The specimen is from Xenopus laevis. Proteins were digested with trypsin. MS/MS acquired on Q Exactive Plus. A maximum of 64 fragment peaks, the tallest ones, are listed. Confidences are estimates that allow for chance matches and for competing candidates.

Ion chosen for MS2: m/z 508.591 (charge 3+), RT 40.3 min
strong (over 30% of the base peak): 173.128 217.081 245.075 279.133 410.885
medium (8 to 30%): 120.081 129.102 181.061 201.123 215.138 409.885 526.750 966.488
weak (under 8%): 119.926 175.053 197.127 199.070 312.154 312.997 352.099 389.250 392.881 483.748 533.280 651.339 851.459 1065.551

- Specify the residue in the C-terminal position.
  Lysine (K).

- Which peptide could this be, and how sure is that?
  {"DEITVDSLDFNKK": "99%"}

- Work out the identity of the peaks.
  120.081 immonium F; 129.102 y1-H2O; 217.081 a2; 245.075 b2; 389.250 y3; 483.748 y8^2+; 533.280 y9^2+; 651.339 y5; 851.459 y7; 966.488 y8; 1065.551 y9

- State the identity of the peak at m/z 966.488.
  The signal at m/z 966.488 is annotated y8: the last 8 residues (DSLDFNKK), charge 1+.

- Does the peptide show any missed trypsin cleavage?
  No cut occurred after K12, so the count is 1.

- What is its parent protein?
  Serine/threonine-protein phosphatase 2A 55 kDa regulatory subunit B (XELAEV_18018679mg, A0A974HTS7), residues 413 to 425 (other genes whose proteins hold it: 3).